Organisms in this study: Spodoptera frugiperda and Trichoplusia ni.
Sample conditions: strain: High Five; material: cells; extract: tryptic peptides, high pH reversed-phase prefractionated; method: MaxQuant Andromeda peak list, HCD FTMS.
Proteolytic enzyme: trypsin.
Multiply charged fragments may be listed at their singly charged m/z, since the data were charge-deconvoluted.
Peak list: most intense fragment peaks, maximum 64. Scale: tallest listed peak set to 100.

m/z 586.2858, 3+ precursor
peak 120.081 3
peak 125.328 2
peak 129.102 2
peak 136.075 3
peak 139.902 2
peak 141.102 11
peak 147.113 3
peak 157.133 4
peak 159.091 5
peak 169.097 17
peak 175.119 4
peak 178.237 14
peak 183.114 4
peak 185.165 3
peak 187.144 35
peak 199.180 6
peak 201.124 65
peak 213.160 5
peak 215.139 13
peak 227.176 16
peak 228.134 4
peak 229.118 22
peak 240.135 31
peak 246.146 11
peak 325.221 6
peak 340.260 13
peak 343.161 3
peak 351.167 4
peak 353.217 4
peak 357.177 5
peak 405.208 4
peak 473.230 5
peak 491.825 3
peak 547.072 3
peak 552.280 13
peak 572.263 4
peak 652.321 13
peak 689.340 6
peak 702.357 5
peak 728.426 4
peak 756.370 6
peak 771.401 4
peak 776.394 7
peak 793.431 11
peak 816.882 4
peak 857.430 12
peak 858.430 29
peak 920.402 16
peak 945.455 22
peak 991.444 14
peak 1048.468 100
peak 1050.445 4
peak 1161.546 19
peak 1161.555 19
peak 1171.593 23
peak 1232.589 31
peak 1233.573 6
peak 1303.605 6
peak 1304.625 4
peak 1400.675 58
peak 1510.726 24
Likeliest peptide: DLQPAALGACQHFTER [almost certain]
Modified residues: none
Monoisotopic mass: 1755.8363 Da
Matched intensity: 59%
Backbone bonds with an ion: 12 of 15
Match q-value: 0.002
Organism: Trichoplusia ni
Precursor neutral mass: 1755.836 Da
Residues the ladder does not order: D1-L2, C10-Q11, T14-E15
Annotated peaks: 175.119 is y1, 405.208 is y3, 552.280 is y4, 689.340 is y5, 920.402 is y7, 991.444 is y8, 1048.468 is y9, 1161.546 is y10, 1232.589 is y11, 1303.605 is y12, 652.321 is y12++, 1400.675 is y13, 229.118 is b2, 357.177 is b3, 572.263 is y10-H2O++, 1510.726 is y14-H2O, 756.370 is y14-NH3++, 201.124 is a2, 141.102 is internal PA-CO, 169.097 is internal PA, 240.135 is internal PAA, 353.217 is internal PAAL, 120.081 is imm. F